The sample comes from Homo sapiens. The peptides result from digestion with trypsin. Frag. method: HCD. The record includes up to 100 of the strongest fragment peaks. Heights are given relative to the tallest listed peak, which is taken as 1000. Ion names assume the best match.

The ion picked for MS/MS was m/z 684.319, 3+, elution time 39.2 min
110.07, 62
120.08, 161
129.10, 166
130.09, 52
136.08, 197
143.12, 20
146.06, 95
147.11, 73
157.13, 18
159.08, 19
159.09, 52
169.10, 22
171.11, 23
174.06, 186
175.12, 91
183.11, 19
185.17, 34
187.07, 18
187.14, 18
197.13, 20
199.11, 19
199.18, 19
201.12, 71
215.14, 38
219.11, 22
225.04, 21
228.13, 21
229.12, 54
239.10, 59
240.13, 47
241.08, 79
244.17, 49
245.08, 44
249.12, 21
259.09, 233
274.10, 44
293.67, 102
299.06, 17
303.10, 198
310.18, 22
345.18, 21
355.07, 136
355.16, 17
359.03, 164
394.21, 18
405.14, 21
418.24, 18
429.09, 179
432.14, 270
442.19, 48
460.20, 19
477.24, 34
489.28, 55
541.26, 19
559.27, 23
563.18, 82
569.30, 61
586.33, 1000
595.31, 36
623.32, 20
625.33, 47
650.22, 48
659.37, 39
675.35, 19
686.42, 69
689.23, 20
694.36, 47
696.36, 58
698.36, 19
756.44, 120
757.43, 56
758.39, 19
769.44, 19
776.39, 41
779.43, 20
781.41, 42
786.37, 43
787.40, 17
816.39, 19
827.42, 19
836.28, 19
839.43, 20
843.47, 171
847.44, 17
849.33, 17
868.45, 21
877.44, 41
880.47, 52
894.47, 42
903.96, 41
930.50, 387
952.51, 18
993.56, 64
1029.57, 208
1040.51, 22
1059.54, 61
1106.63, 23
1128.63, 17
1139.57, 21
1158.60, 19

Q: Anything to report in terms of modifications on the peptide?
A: The answer is yes: acetylation on the N-terminus.

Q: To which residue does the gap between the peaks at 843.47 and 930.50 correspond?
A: The gap equals 87.03 and corresponds to serine (S), which has a residue mass of 87.03.

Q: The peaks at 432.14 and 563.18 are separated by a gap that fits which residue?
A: It works out to 131.04, which fits methionine (M) (residue mass 131.04).

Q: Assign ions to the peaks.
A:
175.12 → y1 +R
418.24 → y4 +AAT
489.28 → y5 +A
586.33 → y6 +P
293.67 → y6++
756.44 → y8 +AV
843.47 → y9 +S
930.50 → y10 +S
1029.57 → y11 +V
1128.63 → y12 +V
174.06 → b1 +(ac)-M
303.10 → b2 +E
432.14 → b3 +E
563.18 → b4 +M
650.22 → b5 +S
836.28 → b7 +GE
569.30 → y6-NH3
689.23 → b6-H2O
146.06 → a1
143.12 → int(AV-CO)
159.08 → int(SA)
169.10 → int(PA)
171.11 → int(AV)
187.07 → int(GE)
197.13 → int(VP)
240.13 → int(PAA)
241.08 → int(EE-H2O)
259.09 → int(EE)
274.10 → int(SGE)
345.18 → int(VSSA)
405.14 → int(EMSG)

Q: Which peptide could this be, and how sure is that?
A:
1. (ac)-MEEMSGESVVSSAVPAAATR, secure, 99%